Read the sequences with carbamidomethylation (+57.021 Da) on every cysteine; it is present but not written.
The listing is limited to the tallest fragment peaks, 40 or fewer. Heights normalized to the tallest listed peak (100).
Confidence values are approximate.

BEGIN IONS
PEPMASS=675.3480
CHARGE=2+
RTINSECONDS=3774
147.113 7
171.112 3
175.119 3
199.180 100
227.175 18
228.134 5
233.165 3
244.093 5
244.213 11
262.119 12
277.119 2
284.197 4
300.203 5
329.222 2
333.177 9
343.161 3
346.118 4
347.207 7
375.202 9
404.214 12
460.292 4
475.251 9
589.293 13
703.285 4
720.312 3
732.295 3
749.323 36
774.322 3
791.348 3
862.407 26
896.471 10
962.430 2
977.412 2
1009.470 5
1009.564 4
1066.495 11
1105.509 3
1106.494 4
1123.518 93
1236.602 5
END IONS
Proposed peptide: LIGGFLCNAAGEK - high, 99%
Modified residues: only the fixed ones | Chemical formula: C59H96N16O18S | Error: +0.4 ppm | Backbone bonds with an ion: 11 of 12 | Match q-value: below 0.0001 | Protein match: Uncharacterized protein (EHI_068510, C4LU42) | Position in protein: 192-204 | Neutral mass: 1348.681 Da | Order not fixed by the main ion series: G11-E12
Identified fragments: {"y1": 147.113, "internal IG": 171.112, "a2": 199.180, "b2": 227.175, "internal IGG": 228.134, "internal GGF": 262.119, "b3": 284.197, "y3": 333.177, "internal CNA": 346.118, "internal IGGF": 375.202, "y4": 404.214, "y5": 475.251, "y6": 589.293, "y7-NH3": 732.295, "y7": 749.323, "y8": 862.407, "y9": 1009.470, "y10": 1066.495, "y11-H2O": 1105.509, "y11-NH3": 1106.494, "y11": 1123.518, "y12": 1236.602}

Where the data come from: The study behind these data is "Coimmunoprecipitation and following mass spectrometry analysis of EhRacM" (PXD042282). The biological source of the sample is Entamoeba histolytica HM-1:IMSS. The sample: strain: HM-1:IMSS; material: trophozoites; genotype: empty vector (pEhEx-HA mock); treatment: DSP crosslinking; medium: BIS medium; extract: anti-HA co-immunoprecipitation eluate. Proteins were subjected to digestion with trypsin. What were the spectra measured on? Orbitrap Fusion Lumos.